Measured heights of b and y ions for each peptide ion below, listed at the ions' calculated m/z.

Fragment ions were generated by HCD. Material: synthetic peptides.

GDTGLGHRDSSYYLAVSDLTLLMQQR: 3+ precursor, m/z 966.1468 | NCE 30
1593.729 Th / 40 <b15>
1522.692 Th / 30 <b14>
1487.825 Th / 40 <y13>
1409.608 Th / 90 <b13>
1374.741 Th / 210 <y12>
1303.704 Th / 290 <y11>
1246.545 Th / 110 <b12>
1227.116 Th / 30 <y21(2+)>
1204.635 Th / 780 <y10>
1168.082 Th / 30 <b22(2+)>
1117.603 Th / 260 <y9>
1111.540 Th / 10 <b21(2+)>
1054.998 Th / 60 <b20(2+)>
1002.576 Th / 270 <y8>
996.449 Th / 20 <b10>
947.932 Th / 230 <b18(2+)>
909.417 Th / 30 <b9>
889.492 Th / 520 <y7>
846.902 Th / 260 <b16(2+)>
797.368 Th / 1000 <b15(2+)>
788.445 Th / 310 <y6>
761.850 Th / 760 <b14(2+)>
705.308 Th / 870 <b13(2+)>
675.361 Th / 420 <y5>
638.289 Th / 30 <b7>
623.776 Th / 370 <b12(2+)>
562.277 Th / 410 <y4>
542.244 Th / 70 <b11(2+)>
501.230 Th / 10 <b6>
444.209 Th / 30 <b5>
431.236 Th / 190 <y3>
331.125 Th / 20 <b4>
303.178 Th / 70 <y2>
175.119 Th / 110 <y1>

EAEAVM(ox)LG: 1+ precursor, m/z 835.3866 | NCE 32
647.271 Th / 299 <b6>
500.235 Th / 516 <b5>
435.227 Th / 196 <y4>
401.167 Th / 752 <b4>
336.159 Th / 1000 <y3>
330.130 Th / 629 <b3>
201.087 Th / 814 <b2>

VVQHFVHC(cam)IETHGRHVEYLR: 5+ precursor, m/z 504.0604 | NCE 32
1027.013 Th / 36 <y16(2+)>
953.479 Th / 125 <y15(2+)>
903.944 Th / 214 <y14(2+)>
835.415 Th / 875 <y13(2+)>
816.436 Th / 143 <y6>
755.400 Th / 571 <y12(2+)>
730.697 Th / 357 <y17(3+)>
698.858 Th / 1000 <y11(2+)>
685.011 Th / 571 <y16(3+)>
635.988 Th / 161 <y15(3+)>
634.336 Th / 679 <y10(2+)>
625.311 Th / 36 <b10(2+)>
611.330 Th / 161 <b5>
602.965 Th / 911 <y14(3+)>
583.812 Th / 339 <y9(2+)>
580.309 Th / 179 <y4>
557.279 Th / 268 <y13(3+)>
515.283 Th / 500 <y8(2+)>
503.936 Th / 232 <y12(3+)>
466.241 Th / 36 <y11(3+)>
464.262 Th / 71 <b4>
451.266 Th / 214 <y3>
424.232 Th / 54 <b7(2+)>
423.227 Th / 196 <y10(3+)>
408.722 Th / 54 <y6(2+)>
389.544 Th / 161 <y9(3+)>
340.192 Th / 36 <y5(2+)>
199.144 Th / 250 <b2>
175.119 Th / 411 <y1>

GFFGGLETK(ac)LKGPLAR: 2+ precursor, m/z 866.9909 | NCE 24
1558.863 Th / 60 <b15>
1381.816 Th / 210 <y13>
1324.795 Th / 90 <y12>
1277.689 Th / 140 <b12>
1220.667 Th / 220 <b11>
1154.689 Th / 290 <y10>
1092.572 Th / 280 <b10>
1025.647 Th / 340 <y9>
979.488 Th / 140 <b9>
924.599 Th / 190 <y8>
838.480 Th / 70 <y15(2+)>
764.946 Th / 740 <y14(2+)>
754.493 Th / 250 <y7>
708.335 Th / 50 <b7>
691.412 Th / 420 <y13(2+)>
662.901 Th / 220 <y12(2+)>
641.409 Th / 250 <y6>
634.390 Th / 90 <y11(2+)>
579.293 Th / 80 <b6>
577.848 Th / 50 <y10(2+)>
513.314 Th / 1000 <y5>
456.293 Th / 230 <y4>
175.119 Th / 150 <y1>

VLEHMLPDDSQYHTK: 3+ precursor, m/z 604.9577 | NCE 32
1428.646 Th / 40 <b12>
1334.604 Th / 70 <y11>
1265.583 Th / 30 <b11>
1203.564 Th / 130 <y10>
1137.525 Th / 40 <b10>
1090.480 Th / 610 <y9>
1050.492 Th / 130 <b9>
993.427 Th / 310 <y8>
935.466 Th / 100 <b8>
878.400 Th / 330 <y7>
857.399 Th / 70 <y14(2+)>
833.880 Th / 10 <b14(2+)>
800.857 Th / 90 <y13(2+)>
783.356 Th / 50 <b13(2+)>
763.373 Th / 370 <y6>
736.335 Th / 150 <y12(2+)>
723.386 Th / 1000 <b6>
676.341 Th / 230 <y5>
667.806 Th / 20 <y11(2+)>
610.302 Th / 870 <b5>
602.286 Th / 100 <y10(2+)>
569.266 Th / 50 <b10(2+)>
548.283 Th / 550 <y4>
545.744 Th / 760 <y9(2+)>
525.750 Th / 60 <b9(2+)>
497.217 Th / 40 <y8(2+)>
479.261 Th / 330 <b4>
468.236 Th / 10 <b8(2+)>
439.704 Th / 180 <y7(2+)>
410.723 Th / 10 <b7(2+)>
385.219 Th / 370 <y3>
382.190 Th / 370 <y6(2+)>
362.197 Th / 30 <b6(2+)>
342.202 Th / 30 <b3>
338.674 Th / 30 <y5(2+)>
305.655 Th / 50 <b5(2+)>
274.645 Th / 20 <y4(2+)>
248.160 Th / 360 <y2>
240.134 Th / 20 <b4(2+)>
213.160 Th / 290 <b2>
147.113 Th / 160 <y1>

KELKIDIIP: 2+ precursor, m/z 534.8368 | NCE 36
953.603 Th / 170 <b8>
840.519 Th / 620 <b7>
727.435 Th / 180 <b6>
612.408 Th / 170 <b5>
499.324 Th / 130 <b4>
420.763 Th / 160 <b7(2+)>
371.229 Th / 180 <b3>
364.221 Th / 150 <b6(2+)>
229.155 Th / 100 <y2>
116.071 Th / 1000 <y1>

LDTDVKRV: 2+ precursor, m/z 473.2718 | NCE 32
832.452 Th / 770 <y7>
717.425 Th / 1000 <y6>
616.378 Th / 460 <y5>
501.351 Th / 530 <y4>
445.193 Th / 50 <b4>
416.730 Th / 400 <y7(2+)>
414.732 Th / 140 <b7(2+)>
402.282 Th / 380 <y3>
359.216 Th / 640 <y6(2+)>
308.692 Th / 80 <y5(2+)>
274.187 Th / 120 <y2>
251.179 Th / 160 <y4(2+)>
229.118 Th / 380 <b2>
118.086 Th / 140 <y1>

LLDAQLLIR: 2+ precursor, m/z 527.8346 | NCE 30
941.578 Th / 140 <y8>
828.494 Th / 1000 <y7>
713.467 Th / 200 <y6>
654.382 Th / 20 <b6>
642.430 Th / 110 <y5>
541.298 Th / 30 <b5>
514.371 Th / 100 <y4>
471.293 Th / 10 <y8(2+)>
413.239 Th / 10 <b4>
401.287 Th / 70 <y3>
342.202 Th / 80 <b3>
288.203 Th / 50 <y2>
227.175 Th / 160 <b2>
175.119 Th / 50 <y1>

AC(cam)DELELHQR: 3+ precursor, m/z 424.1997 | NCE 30
1039.517 Th / 70 <y8>
924.490 Th / 140 <y7>
795.447 Th / 550 <y6>
682.363 Th / 1000 <y5>
600.277 Th / 350 <y9(2+)>
553.320 Th / 920 <y4>
520.262 Th / 590 <y8(2+)>
476.145 Th / 20 <b4>
462.749 Th / 190 <y7(2+)>
440.236 Th / 930 <y3>
398.227 Th / 450 <y6(2+)>
347.102 Th / 50 <b3>
341.685 Th / 130 <y5(2+)>
303.178 Th / 510 <y2>
277.164 Th / 250 <y4(2+)>
232.075 Th / 240 <b2>
220.622 Th / 190 <y3(2+)>
175.119 Th / 280 <y1>

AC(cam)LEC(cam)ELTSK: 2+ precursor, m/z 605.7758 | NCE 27
1139.507 Th / 20 <y9>
979.477 Th / 1000 <y8>
977.407 Th / 20 <b8>
876.359 Th / 20 <b7>
866.392 Th / 570 <y7>
737.350 Th / 290 <y6>
577.319 Th / 60 <y5>
570.257 Th / 260 <y9(2+)>
490.242 Th / 60 <y8(2+)>
474.202 Th / 50 <b4>
448.277 Th / 50 <y4>
345.159 Th / 110 <b3>
335.193 Th / 120 <y3>
234.145 Th / 80 <y2>
232.075 Th / 610 <b2>
147.113 Th / 30 <y1>

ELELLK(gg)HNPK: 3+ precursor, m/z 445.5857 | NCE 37
850.489 Th / 260 <y6>
737.405 Th / 490 <y5>
546.812 Th / 90 <y8(2+)>
495.267 Th / 930 <y4>
485.261 Th / 40 <b4>
482.290 Th / 240 <y7(2+)>
425.748 Th / 330 <y6(2+)>
369.206 Th / 140 <y5(2+)>
358.208 Th / 600 <y3>
244.166 Th / 1000 <y2>
243.134 Th / 440 <b2>
147.113 Th / 510 <y1>

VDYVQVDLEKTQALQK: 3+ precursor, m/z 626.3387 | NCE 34
1400.774 Th / 100 <y12>
1272.716 Th / 290 <y11>
1173.647 Th / 480 <y10>
1058.620 Th / 210 <y9>
945.536 Th / 300 <y8>
889.470 Th / 150 <y15(2+)>
831.957 Th / 130 <y14(2+)>
816.494 Th / 390 <y7>
750.425 Th / 300 <y13(2+)>
745.380 Th / 20 <b13(2+)>
700.891 Th / 410 <y12(2+)>
688.399 Th / 500 <y6>
636.862 Th / 310 <y11(2+)>
605.293 Th / 140 <b5>
587.351 Th / 320 <y5>
529.814 Th / 110 <y9(2+)>
477.234 Th / 50 <b4>
473.272 Th / 40 <y8(2+)>
459.293 Th / 250 <y4>
408.751 Th / 50 <y7(2+)>
388.255 Th / 200 <y3>
378.166 Th / 770 <b3>
275.171 Th / 340 <y2>
215.103 Th / 1000 <b2>
147.113 Th / 410 <y1>

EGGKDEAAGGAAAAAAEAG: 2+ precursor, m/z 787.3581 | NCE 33
1298.597 Th / 20 <b16>
1227.560 Th / 40 <b15>
1156.523 Th / 70 <b14>
1085.486 Th / 90 <b13>
1014.449 Th / 130 <b12>
943.412 Th / 160 <b11>
872.374 Th / 100 <b10>
815.353 Th / 40 <b9>
758.332 Th / 150 <b8>
687.294 Th / 120 <b7>
649.802 Th / 10 <b16(2+)>
616.257 Th / 60 <b6>
614.284 Th / 110 <b15(2+)>
578.765 Th / 380 <b14(2+)>
543.247 Th / 720 <b13(2+)>
507.728 Th / 1000 <b12(2+)>
489.230 Th / 10 <y6>
487.215 Th / 60 <b5>
472.209 Th / 740 <b11(2+)>
436.691 Th / 190 <b10(2+)>
418.193 Th / 20 <y5>
372.188 Th / 20 <b4>
347.156 Th / 40 <y4>
276.119 Th / 60 <y3>
147.076 Th / 130 <y2>

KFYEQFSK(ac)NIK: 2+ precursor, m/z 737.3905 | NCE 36
1345.679 Th / 433 <y10>
1327.668 Th / 67 <b10>
1214.584 Th / 267 <b9>
1198.610 Th / 1000 <y9>
1100.541 Th / 233 <b8>
1035.547 Th / 567 <y8>
930.436 Th / 200 <b7>
906.504 Th / 433 <y7>
843.404 Th / 267 <b6>
778.446 Th / 700 <y6>
696.335 Th / 200 <b5>
631.377 Th / 900 <y5>
544.345 Th / 600 <y4>
439.234 Th / 200 <b3>
374.240 Th / 633 <y3>
276.171 Th / 333 <b2>
260.197 Th / 367 <y2>
147.113 Th / 567 <y1>